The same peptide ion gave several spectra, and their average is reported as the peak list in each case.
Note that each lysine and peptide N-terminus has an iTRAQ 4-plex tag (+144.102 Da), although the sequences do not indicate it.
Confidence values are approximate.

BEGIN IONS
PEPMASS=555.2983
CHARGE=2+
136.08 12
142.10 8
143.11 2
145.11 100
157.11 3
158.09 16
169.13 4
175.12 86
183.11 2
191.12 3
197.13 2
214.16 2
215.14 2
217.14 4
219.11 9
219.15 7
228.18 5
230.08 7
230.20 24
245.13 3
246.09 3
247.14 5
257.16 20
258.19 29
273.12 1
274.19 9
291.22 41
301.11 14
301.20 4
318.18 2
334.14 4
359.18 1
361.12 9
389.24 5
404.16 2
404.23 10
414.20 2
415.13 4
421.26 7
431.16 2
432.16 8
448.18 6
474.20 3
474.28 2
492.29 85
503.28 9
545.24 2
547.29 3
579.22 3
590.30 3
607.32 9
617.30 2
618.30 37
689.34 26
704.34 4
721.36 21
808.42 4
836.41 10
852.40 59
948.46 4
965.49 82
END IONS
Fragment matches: y1 = 175.12 | y2 = 274.19 | y3 = 421.26 | y4 = 492.29 | y5 = 607.32 | y6 = 721.36 | y7 = 852.40 | b1 = 258.19 | b2 = 389.24 | b3 = 503.28 | b4 = 618.30 | b5 = 689.34 | b6 = 836.41 | y1-H2O = 157.11 | y1-NH3 = 158.09 | y2-NH3 = 257.16 | y3-NH3 = 404.23 | y4-H2O = 474.28 | y5-NH3 = 590.30 | y6-NH3 = 704.34 | a1 = 230.20 | a6 = 808.42 | int(AF-CO) = 191.12 | int(AF) = 219.11 | int(FV-CO) = 219.15 | int(ND) = 230.08 | int(MN) = 246.09 | int(FV) = 247.14 | int(NDA) = 301.11 | int(AFV) = 318.18 | int(DAF) = 334.14 | int(MND) = 361.12 | int(MNDA) = 432.16 | int(NDAF) = 448.18 | tag ion = 145.11
Call: LMNDAFVR
Estimated confidence: 0.99
Modifications: only the fixed ones; Calculated monoisotopic mass: 1108.5821 Da; Matched intensity: 77%; Cleavages seen: 7 of 7

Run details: organism=Plasmodium falciparum. Frag. method: HCD.